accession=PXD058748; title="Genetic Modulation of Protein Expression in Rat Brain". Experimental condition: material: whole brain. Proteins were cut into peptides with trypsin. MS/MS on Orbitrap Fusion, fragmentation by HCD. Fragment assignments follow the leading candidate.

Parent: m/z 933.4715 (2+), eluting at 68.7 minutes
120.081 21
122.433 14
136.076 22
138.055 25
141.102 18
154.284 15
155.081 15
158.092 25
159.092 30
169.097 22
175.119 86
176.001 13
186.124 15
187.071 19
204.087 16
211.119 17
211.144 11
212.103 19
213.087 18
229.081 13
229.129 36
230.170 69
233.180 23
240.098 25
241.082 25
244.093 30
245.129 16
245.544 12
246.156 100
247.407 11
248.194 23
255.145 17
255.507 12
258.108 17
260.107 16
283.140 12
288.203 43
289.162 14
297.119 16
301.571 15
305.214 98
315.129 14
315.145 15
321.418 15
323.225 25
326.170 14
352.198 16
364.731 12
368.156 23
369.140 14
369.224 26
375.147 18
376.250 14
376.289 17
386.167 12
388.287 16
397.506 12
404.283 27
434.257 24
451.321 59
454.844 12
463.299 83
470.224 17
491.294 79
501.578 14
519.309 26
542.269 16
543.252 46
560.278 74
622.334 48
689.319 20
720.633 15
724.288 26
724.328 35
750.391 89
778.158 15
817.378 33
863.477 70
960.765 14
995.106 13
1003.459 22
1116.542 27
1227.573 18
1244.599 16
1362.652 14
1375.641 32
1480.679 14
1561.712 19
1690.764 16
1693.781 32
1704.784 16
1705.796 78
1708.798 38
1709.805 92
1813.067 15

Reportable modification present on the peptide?
Yes, it is modified: a TMTpro tag on the N-terminus.

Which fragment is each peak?
ion	m/z
y1-NH3	158.092
immonium W	159.092
y1	175.119
y2-NH3	229.129
internal-GEA-H2O	240.098
y2	246.156
internal-GEA	258.108
internal-EQG-H2O	297.119
whole tag	305.214
internal-EQG	315.129
internal-QEQ-H2O	368.156
internal-QEQ	386.167
a1	463.299
b1	491.294
y5-H2O	542.269
y5-NH3	543.252
y5	560.278
b2	622.334
y6	689.319
b3	750.391
y7	817.378
b4	863.477
y8	1003.459
y9	1116.542
y10-NH3	1227.573
y10	1244.599
y11	1375.641

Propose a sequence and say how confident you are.
(+304.21)-WMQLWQEQGEAR, near certain

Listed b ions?
b1, b2, b3 and b4.

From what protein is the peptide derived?
NT-3 growth factor receptor (Ntrk3, Q03351), residues 170 to 181.

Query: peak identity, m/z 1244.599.
That's y10 at m/z 1244.599, in other words the last 10 residues (QLWQEQGEAR), charge 1+.